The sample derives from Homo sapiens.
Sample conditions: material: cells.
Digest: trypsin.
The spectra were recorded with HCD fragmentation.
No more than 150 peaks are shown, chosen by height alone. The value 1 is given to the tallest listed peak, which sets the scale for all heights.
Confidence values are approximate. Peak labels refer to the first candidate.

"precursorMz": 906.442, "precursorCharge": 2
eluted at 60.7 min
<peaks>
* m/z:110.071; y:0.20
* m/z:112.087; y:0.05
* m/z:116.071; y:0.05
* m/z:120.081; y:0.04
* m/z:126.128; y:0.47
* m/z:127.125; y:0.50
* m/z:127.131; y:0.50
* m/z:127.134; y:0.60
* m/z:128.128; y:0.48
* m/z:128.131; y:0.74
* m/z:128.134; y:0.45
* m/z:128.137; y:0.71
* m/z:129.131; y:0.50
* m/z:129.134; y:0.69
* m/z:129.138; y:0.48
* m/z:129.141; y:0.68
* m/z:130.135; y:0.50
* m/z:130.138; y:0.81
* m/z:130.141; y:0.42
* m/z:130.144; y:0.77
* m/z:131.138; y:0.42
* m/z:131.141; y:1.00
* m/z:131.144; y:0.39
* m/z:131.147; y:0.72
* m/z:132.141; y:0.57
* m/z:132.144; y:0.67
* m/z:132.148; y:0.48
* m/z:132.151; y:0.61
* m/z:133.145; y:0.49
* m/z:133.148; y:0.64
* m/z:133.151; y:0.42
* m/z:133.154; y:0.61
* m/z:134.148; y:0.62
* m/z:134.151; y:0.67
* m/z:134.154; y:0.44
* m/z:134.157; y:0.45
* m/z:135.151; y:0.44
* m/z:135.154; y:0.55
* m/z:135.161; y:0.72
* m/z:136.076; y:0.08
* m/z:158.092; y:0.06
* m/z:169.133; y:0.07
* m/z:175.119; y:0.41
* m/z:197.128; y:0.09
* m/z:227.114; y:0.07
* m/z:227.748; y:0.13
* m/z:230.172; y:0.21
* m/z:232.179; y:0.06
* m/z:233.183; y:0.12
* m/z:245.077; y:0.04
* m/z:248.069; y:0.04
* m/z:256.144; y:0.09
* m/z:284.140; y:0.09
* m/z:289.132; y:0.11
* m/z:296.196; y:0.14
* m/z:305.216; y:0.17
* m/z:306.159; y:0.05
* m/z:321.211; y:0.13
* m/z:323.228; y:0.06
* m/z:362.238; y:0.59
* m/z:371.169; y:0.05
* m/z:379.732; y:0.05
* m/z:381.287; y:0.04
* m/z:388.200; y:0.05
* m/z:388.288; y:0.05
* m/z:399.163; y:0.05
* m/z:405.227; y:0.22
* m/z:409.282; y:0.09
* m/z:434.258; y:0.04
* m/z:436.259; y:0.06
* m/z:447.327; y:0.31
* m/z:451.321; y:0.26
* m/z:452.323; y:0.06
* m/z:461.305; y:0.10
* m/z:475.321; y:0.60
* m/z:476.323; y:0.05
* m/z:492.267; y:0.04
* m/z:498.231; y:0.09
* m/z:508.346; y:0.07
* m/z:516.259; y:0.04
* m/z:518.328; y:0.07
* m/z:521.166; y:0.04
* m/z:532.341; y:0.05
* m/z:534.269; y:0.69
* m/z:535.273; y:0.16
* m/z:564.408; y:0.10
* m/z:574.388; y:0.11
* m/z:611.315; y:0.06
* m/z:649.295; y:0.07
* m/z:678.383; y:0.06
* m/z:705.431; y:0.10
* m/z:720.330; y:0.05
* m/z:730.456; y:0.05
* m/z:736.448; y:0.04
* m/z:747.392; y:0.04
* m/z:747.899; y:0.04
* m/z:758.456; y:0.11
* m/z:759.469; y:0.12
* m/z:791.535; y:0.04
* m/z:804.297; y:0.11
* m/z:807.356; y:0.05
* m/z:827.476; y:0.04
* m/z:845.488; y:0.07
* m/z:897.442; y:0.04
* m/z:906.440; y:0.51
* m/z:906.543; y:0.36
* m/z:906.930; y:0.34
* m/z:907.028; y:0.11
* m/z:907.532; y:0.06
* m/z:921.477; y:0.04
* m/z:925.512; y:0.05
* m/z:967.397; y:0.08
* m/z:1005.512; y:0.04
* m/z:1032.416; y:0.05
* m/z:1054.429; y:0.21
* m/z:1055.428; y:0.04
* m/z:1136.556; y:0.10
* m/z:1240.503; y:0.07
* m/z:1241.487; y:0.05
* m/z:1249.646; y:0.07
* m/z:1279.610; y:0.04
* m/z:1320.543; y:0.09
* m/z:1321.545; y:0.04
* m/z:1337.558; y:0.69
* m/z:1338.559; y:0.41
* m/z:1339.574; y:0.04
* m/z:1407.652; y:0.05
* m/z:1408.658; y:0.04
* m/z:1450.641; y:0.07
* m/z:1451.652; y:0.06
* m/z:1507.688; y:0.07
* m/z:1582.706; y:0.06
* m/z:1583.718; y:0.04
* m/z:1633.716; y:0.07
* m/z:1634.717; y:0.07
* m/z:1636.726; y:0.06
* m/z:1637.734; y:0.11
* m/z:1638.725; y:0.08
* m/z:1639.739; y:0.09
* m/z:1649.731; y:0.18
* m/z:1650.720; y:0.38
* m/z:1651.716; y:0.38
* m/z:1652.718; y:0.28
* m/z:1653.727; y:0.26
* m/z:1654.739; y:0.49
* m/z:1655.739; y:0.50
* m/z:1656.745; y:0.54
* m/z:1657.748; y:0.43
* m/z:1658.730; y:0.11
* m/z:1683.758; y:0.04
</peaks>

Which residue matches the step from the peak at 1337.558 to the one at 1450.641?
They sit 113.083 apart, and that matches leucine or isoleucine (L/I) (residue mass 113.084).

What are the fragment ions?
imm(R-NH3) 112.09, tag reporter 126.13, tag reporter 127.13, tag reporter 127.13, tag reporter 127.13, tag reporter 128.13, tag reporter 128.13, tag reporter 128.13, tag reporter 128.14, tag reporter 129.13, tag reporter 129.13, tag reporter 129.14, tag reporter 129.14, tag reporter 130.14, tag reporter 130.14, tag reporter 130.14, tag reporter 130.14, tag reporter 131.14, tag reporter 131.14, tag reporter 131.14, tag reporter 131.15, tag reporter 132.14, tag reporter 132.14, tag reporter 132.15, tag reporter 132.15, tag reporter 133.15, tag reporter 133.15, tag reporter 133.15, tag reporter 133.15, tag reporter 134.15, tag reporter 134.15, tag reporter 134.15, tag reporter 134.16, tag reporter 135.15, tag reporter 135.15, tag reporter 135.16, y1-NH3 158.09, y1 175.12, int. DE 245.08, int. SC(cam) 248.07, int. PW-CO 256.14, int. PW 284.14, y2-NH3 289.13, whole tag 305.22, y2 306.16, b1 362.24, int. PWS 371.17, y3-NH3 388.20, y3 405.23, a2 447.33, b2 475.32, b2 isotope 476.32, y4-H2O 516.26, y4 534.27, y4 isotope 535.27, y5 649.30, y6 720.33, a4 730.46, b4 758.46, y7 807.36, b5-H2O 827.48, b5 845.49, p-H2O^2 897.44, p^2 906.44, y8 967.40, b6 1005.51, y9 1054.43, y9 isotope 1055.43, y10 1240.50, y11-NH3 1320.54, y11-NH3 isotope 1321.55, y11 1337.56, y11 isotope 1338.56, b10 1407.65, b10 isotope 1408.66, y12 1450.64, y12 isotope 1451.65

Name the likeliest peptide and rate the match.
1. (tmtpro)-GLPWSC(cam)SADEVMR - near certain, 99%

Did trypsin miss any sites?
No.

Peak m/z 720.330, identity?
Peak m/z 720.330 -> y6: the last 6 residues (ADEVMR), charge 1+.